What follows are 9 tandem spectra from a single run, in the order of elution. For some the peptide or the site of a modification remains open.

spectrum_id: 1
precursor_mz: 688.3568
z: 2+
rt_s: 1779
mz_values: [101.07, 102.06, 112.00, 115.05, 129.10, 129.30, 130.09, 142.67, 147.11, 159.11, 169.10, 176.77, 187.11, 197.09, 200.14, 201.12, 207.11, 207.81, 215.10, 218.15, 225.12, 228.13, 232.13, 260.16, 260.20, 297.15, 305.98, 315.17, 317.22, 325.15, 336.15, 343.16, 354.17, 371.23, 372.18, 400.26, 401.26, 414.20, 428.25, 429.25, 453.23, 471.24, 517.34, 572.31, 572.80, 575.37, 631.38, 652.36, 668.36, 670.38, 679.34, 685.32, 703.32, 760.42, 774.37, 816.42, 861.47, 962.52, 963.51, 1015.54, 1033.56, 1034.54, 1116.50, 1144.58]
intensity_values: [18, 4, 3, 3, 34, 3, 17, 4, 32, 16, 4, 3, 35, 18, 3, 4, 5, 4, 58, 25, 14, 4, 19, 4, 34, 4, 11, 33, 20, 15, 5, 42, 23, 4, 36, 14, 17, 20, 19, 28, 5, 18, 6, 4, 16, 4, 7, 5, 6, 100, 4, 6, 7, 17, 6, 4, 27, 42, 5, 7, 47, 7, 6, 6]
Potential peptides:
1) (fo)-SVQATTENKELK - 90%
Bond coverage: 9 of 11 | Neutral mass: 1374.699 Da
Fragment assignments:
101.07 imm. Q
102.06 imm. E
129.10 y1-H2O
130.09 y1-NH3
147.11 y1
187.11 a2
197.09 b2-H2O
200.14 int VQ-CO
215.10 b2
228.13 int VQ
260.20 y2
315.17 a3
325.15 b3-H2O
343.16 b3
371.23 y3-H2O
414.20 b4
517.34 y4
572.31 y10-H2O(2+)
572.80 y10-NH3(2+)
631.38 y5
679.34 prec-H2O(2+)
760.42 y6
861.47 y7
962.52 y8
1015.54 y9-H2O
1033.56 y9
1116.50 b10
1144.58 y10-NH3

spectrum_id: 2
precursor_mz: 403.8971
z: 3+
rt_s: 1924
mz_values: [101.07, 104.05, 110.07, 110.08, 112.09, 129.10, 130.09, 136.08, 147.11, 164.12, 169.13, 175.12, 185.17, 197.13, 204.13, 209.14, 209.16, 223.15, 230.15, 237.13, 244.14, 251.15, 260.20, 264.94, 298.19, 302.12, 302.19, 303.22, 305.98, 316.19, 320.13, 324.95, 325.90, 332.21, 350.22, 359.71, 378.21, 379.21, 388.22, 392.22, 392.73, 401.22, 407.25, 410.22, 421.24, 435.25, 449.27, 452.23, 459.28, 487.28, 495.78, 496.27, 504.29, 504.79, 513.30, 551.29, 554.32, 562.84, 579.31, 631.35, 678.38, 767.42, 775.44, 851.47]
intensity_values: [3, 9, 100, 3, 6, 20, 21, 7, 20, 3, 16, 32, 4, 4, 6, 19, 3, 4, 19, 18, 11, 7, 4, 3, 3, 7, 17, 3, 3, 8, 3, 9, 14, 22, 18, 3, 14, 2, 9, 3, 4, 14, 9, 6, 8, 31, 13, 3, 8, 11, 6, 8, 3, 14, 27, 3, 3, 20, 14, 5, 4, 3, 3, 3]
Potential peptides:
1) (ac)-RVHPVSTMIK - 85%
Bond coverage: 8 of 9 | Neutral mass: 1208.669 Da
Fragment assignments:
104.05 imm. M
110.07 imm. H
112.09 imm. R-NH3
129.10 y1-H2O
130.09 y1-NH3
147.11 y1
260.20 y2
298.19 b2
302.12 int STM-H2O
316.19 b5(2+)
320.13 int STM
359.71 b6(2+)
379.21 y7-H2O(2+)
388.22 y7(2+)
401.22 b7-H2O(2+)
407.25 a3
410.22 b7(2+)
435.25 b3
579.31 y5
678.38 y6
775.44 y7

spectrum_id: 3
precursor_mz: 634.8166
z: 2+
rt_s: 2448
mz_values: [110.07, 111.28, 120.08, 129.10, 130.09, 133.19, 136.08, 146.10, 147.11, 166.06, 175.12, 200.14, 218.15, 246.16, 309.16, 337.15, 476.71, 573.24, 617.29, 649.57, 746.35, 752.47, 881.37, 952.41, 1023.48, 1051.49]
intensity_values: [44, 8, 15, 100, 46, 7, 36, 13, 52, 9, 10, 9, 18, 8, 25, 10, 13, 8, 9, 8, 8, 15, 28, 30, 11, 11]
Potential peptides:
1) (+26)-YFSERGDAVAK - 90%
Bond coverage: 5 of 10 | Neutral mass: 1267.619 Da
Fragment assignments:
120.08 imm. F
129.10 y1-H2O
130.09 y1-NH3
136.08 imm. Y
147.11 y1
200.14 y2-H2O
218.15 y2
309.16 a2
337.15 b2
476.71 b8(2+)
881.37 b7
952.41 b8
1023.48 a9
1051.49 b9

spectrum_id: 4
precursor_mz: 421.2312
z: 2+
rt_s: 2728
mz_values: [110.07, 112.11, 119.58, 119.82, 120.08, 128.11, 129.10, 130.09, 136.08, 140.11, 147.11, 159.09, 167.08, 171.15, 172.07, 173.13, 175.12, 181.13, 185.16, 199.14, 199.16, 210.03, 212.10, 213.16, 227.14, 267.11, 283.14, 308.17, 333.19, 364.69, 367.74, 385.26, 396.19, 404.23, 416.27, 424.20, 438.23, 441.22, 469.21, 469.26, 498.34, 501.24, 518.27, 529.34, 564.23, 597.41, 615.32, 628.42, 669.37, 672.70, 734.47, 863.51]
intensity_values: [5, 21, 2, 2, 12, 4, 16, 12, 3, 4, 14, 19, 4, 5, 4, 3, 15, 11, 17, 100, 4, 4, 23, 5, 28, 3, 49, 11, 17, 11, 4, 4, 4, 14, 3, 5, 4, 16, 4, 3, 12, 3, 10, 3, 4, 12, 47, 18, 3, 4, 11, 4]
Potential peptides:
1) (+26)-LSPNAWK - 80%
Neutral mass: 840.448 Da
Fragment assignments:
112.11 a1
129.10 y1-H2O
130.09 y1-NH3
140.11 b1
147.11 y1
159.09 imm. W
199.14 a2
212.10 int PN
227.14 b2
283.14 int PNA
308.17 y5(2+)
333.19 y2
404.23 y3
438.23 b4
501.24 y4-NH3
518.27 y4
615.32 y5

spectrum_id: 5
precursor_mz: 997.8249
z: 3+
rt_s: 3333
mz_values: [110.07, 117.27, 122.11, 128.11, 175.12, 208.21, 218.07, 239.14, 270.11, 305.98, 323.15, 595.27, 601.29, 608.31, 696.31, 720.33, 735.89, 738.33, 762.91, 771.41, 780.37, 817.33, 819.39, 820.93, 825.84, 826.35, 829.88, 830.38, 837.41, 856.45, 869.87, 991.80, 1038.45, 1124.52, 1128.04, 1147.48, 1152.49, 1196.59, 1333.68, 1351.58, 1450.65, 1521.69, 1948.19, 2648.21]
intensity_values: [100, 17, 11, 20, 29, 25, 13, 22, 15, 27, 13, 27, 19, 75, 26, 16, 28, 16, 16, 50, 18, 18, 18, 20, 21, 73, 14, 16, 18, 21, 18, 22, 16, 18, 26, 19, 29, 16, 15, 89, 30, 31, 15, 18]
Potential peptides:
1) (ac)-LSGTEAHVLGLVNHAVAQNEEGDAAYQR - 35%
Neutral mass: 2990.453 Da
Fragment assignments:
110.07 imm. H
128.11 a1
175.12 y1
323.15 int NHA
601.29 b6
608.31 y5
720.33 b7-H2O
735.89 b14(2+)
738.33 b7
762.91 b15-NH3(2+)
771.41 b15(2+)
780.37 y7
819.39 b8-H2O
820.93 b16(2+)
829.88 y15(2+)
830.38 y15(2+)+i
837.41 b8
856.45 b17(2+)
991.80 prec-H2O(3+)
1038.45 y9
1152.49 y10
1351.58 y12
1450.65 y13
1521.69 y14

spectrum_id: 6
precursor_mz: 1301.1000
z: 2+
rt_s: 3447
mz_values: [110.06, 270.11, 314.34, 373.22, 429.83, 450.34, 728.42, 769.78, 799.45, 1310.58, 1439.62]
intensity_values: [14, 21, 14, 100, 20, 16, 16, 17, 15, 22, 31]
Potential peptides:
1) GTEVDIASGM(ox)AIEGMC(cam)YAQNIPTR isolated at M+1 - 60%
Neutral mass: 2600.185 Da (M+1 peak)
Fragment assignments:
270.11 b3-H2O
373.22 y3
728.42 y6
799.45 y7
1310.58 y11
1439.62 y12

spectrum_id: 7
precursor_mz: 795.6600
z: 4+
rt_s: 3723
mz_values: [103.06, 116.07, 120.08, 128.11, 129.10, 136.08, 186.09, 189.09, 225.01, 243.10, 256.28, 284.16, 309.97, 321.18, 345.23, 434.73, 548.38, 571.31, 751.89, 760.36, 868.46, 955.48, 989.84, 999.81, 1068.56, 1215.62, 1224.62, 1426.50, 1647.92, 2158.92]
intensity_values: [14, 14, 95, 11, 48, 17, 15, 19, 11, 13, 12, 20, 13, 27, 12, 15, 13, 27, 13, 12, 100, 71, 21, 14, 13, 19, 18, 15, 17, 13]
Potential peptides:
1) STLDTFGKINFLVNNGGGQFLSPAEHISSK isolated at M+1 - 45%
2) STLDTFGKINFLVNN(deam)GGGQFLSPAEHISSK - 35%
3) STLDTFGKINFLVN(deam)NGGGQFLSPAEHISSK - 5%
Deamidation and a 13C precursor both add about 1 Da.
Neutral mass: 3178.611 Da (M+1 peak)
Fragment assignments, taking the likeliest candidate:
120.08 imm. F
129.10 y1-H2O
186.09 int GQ
189.09 b2
284.16 b3-H2O
321.18 y3
434.73 y8(2+)
571.31 y5
868.46 y8
955.48 y9
1068.56 y10
1215.62 y11
1224.62 b11

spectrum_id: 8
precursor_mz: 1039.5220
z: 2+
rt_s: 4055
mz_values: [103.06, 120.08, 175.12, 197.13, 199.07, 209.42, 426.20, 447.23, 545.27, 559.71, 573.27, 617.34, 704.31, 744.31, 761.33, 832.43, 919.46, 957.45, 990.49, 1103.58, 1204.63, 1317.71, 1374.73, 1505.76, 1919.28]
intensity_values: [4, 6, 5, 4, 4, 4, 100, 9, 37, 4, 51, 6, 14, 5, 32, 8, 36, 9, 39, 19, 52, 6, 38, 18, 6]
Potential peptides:
1) (+26)-LGNDFMGITLASSQAVSNAR - 90%
Bond coverage: 13 of 19 | Neutral mass: 2077.029 Da
Fragment assignments:
120.08 imm. F
175.12 y1
197.13 b2
426.20 b4
447.23 y4
545.27 a5
573.27 b5
617.34 y6
704.31 b6
744.31 b7-NH3
761.33 b7
832.43 y8
919.46 y9
957.45 b9-H2O
990.49 y10
1103.58 y11
1204.63 y12
1317.71 y13
1374.73 y14
1505.76 y15

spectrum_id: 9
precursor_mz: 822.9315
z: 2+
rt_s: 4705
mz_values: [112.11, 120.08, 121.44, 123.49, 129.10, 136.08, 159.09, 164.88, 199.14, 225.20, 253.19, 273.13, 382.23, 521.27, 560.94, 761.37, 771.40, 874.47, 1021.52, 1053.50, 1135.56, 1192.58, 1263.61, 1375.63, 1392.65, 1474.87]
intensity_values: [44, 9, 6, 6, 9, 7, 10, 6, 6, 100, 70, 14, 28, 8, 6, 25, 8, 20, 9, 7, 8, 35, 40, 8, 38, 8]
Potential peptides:
1) (+26)-LLEAGNFIC(cam)QALNR - 60%
Neutral mass: 1643.848 Da
Fragment assignments:
112.11 a1
120.08 imm. F
225.20 a2
253.19 b2
382.23 b3
761.37 y6
771.40 b7
874.47 y7
1021.52 y8
1135.56 y9
1192.58 y10
1263.61 y11
1375.63 y12-NH3
1392.65 y12

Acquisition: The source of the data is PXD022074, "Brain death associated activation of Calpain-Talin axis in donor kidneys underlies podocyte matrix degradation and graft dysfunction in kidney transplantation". The specimen is from Homo sapiens. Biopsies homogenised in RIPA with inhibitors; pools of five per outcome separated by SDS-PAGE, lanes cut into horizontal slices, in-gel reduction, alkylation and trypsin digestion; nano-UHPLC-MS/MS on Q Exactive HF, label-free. Experimental condition: run type: fraction series; material: kidney cortex biopsy, pooled; fraction: gel slice 17. Digestion of the proteins employed trypsin. Recorded on Q Exactive HF.